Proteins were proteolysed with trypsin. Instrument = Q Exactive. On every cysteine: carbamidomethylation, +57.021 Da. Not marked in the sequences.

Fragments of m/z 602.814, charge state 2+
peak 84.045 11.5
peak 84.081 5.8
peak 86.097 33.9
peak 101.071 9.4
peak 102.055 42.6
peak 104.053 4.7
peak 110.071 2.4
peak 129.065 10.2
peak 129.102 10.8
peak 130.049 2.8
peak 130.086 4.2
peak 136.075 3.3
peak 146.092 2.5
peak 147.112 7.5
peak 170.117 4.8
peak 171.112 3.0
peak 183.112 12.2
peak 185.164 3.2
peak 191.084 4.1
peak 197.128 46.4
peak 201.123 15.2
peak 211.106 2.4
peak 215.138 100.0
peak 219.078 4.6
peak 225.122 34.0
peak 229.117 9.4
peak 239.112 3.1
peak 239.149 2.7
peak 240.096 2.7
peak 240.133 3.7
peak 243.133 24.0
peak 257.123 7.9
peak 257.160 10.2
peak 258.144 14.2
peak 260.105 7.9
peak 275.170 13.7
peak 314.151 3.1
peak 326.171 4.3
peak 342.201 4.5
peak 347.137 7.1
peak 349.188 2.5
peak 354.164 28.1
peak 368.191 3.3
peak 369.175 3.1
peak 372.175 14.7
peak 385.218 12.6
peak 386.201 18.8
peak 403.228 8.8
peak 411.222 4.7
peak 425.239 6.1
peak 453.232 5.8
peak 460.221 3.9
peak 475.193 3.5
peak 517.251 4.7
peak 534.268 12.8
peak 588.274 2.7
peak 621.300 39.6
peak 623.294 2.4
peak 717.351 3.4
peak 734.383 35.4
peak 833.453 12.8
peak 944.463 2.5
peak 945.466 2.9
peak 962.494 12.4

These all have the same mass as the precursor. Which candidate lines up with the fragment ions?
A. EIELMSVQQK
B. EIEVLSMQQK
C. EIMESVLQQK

Selected: B, EIEVLSMQQK.

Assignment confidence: high, 99%
Peak annotations: y(1) 147.112; y(2) 275.170; y(3) 403.228; y(4) 534.268; y(5) 621.300; y(6) 734.383; y(7) 833.453; y(8) 962.494; b(2) 243.133; b(3) 372.175; y(1)-H2O 129.102; y(1)-NH3 130.086; y(2)-H2O 257.160; y(2)-NH3 258.144; y(3)-H2O 385.218; y(3)-NH3 386.201; y(6)-NH3 717.351; y(8)-NH3 945.466; b(2)-H2O 225.122; b(3)-H2O 354.164; b(4)-H2O 453.232; a(1) 102.055; a(2) 215.138; LS-H2O internal 183.112; SM-CO internal 191.084; LS internal 201.123; EV-H2O internal 211.106; SM internal 219.078; EV internal 229.117; QQ internal 257.123; MQ internal 260.105; IEV internal 342.201; SMQ internal 347.137; LSMQ internal 460.221; SMQQ internal 475.193; immonium E-H2O 84.045; immonium K-NH3 84.081; immonium L/I 86.097; immonium Q 101.071; immonium M 104.053